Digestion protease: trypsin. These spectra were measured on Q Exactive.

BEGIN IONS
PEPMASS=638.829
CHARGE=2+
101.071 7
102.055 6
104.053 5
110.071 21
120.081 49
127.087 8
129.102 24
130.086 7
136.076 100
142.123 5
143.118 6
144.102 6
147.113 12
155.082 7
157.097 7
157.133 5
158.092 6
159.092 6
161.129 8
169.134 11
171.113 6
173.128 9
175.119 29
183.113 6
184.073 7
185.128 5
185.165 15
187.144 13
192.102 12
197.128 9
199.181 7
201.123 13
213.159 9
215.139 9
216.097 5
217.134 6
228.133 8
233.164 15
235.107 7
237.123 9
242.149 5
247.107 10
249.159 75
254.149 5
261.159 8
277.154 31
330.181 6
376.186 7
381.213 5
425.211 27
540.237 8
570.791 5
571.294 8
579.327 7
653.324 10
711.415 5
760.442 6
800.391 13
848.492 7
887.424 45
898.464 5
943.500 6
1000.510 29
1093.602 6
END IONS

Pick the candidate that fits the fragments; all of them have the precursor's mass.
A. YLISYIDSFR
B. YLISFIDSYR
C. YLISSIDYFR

B

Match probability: 0.99
Fragment assignments: 120.081 -> imm(F) | 136.076 -> imm(Y) | 158.092 -> y1-NH3 | 173.128 -> internal-IS-CO | 175.119 -> y1 | 183.113 -> internal-IS-H2O | 201.123 -> internal-IS | 233.164 -> internal-FI-CO | 235.107 -> internal-SF | 249.159 -> a2 | 261.159 -> internal-FI | 277.154 -> b2 | 376.186 -> internal-FID | 425.211 -> y3 | 540.237 -> y4 | 653.324 -> y5 | 800.391 -> y6 | 887.424 -> y7 | 1000.510 -> y8